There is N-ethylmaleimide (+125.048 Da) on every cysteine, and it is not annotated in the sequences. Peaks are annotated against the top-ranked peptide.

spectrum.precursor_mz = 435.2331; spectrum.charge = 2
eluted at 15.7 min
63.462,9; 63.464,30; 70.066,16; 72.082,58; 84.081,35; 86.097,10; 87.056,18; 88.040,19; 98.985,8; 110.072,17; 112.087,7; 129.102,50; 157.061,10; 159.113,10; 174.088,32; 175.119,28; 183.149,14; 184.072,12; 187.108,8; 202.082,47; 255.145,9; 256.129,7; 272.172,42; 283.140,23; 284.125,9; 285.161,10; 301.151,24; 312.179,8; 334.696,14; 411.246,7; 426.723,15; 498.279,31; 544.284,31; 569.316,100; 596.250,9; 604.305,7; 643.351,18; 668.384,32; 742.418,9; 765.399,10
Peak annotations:
y1 +R 175.119
y2 +H 312.179
y3 +V 411.246
y4 +S 498.279
y5 +A 569.316
y5^2 285.161
y6 +V 668.384
y6^2 334.696
b2 +NS 202.082
b3 +V 301.151
b2-H2O 184.072
b3-H2O 283.140
b3-NH3 284.125
a1 87.056
a2 174.088
p-NH3^2 426.723
internal SV-CO 159.113
internal SV 187.108
imm(V) 72.082
imm(H) 110.072
imm(R-NH3) 112.087
Candidates:
#1 NSVASVHR (99%)
Mods: none; Chemical formula: C35H60N14O12; Share of listed intensity explained: 60%; Bond coverage: 6 of 7; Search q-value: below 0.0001; Protein: Midasin (Dmel\CG13185, A8DYB0); Residues: 3997-4004; Protein's organism: Drosophila melanogaster; Precursor neutral mass: 868.452 Da; Stretches of unproven order: N1-S2

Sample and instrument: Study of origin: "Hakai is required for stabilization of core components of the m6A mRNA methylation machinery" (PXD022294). Source species: Drosophila melanogaster. Sample details: strain: S2R+; material: cells; genotype: control knockdown (lacZ dsRNA). Protein cleavage by trypsin. The instrument was Q Exactive Plus, and the fragmentation method was HCD.